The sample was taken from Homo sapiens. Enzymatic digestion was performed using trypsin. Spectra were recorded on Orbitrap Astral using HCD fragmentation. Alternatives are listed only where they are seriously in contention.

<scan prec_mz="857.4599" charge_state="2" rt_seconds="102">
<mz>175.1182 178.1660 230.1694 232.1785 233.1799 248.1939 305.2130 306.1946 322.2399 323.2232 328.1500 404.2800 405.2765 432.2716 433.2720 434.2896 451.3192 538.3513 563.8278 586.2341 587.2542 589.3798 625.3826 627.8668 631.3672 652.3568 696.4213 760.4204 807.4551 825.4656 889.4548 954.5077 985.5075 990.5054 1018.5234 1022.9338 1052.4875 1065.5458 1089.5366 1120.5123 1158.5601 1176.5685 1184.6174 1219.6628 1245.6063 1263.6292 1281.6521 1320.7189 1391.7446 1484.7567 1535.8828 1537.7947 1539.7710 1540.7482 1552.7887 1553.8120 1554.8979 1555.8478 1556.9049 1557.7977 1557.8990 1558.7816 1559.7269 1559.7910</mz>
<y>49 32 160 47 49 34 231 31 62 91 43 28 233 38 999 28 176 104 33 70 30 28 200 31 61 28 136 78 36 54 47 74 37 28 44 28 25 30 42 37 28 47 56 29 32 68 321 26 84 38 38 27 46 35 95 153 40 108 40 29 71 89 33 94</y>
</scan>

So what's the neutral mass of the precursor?
1712.905 Da = 2 × (m/z − 1.00728).

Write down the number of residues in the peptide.
Length: 10 residues.

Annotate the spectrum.
451.3192 -> y1 +K[+304.2071]; 538.3513 -> y2 +S; 625.3826 -> y3 +S; 696.4213 -> y4 +A; 825.4656 -> y5 +E; 954.5077 -> y6 +E; 1281.6521 -> y9 +PTE; 433.2720 -> b1 +[+304.2071]-Q; 631.3672 -> b3 +PT; 760.4204 -> b4 +E; 889.4548 -> b5 +E; 1089.5366 -> b7 +EA; 1176.5685 -> b8 +S; 434.2896 -> y1-NH3; 807.4551 -> y5-H2O; 1065.5458 -> y7-H2O; 1263.6292 -> y9-H2O; 1158.5601 -> b8-H2O; 1245.6063 -> b9-H2O; 405.2765 -> a1; 328.1500 -> int(PTE); 586.2341 -> int(PTEEE); 305.2130 -> whole tag

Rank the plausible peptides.
[+304.2071]-QPTEEEASSK[+304.2071]
Reliability: very strong
Runners-up: none close

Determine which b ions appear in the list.
b1, b3, b4, b5, b7 and b8.

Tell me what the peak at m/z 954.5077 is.
The identity of the m/z 954.5077 peak is y6: the last 6 residues (EEASSK), charge 1+.

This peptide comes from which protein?
Splicing factor 3A subunit 1 (SF3A1, Q15459), residues 21 to 30.

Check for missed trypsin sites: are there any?
Zero missed sites.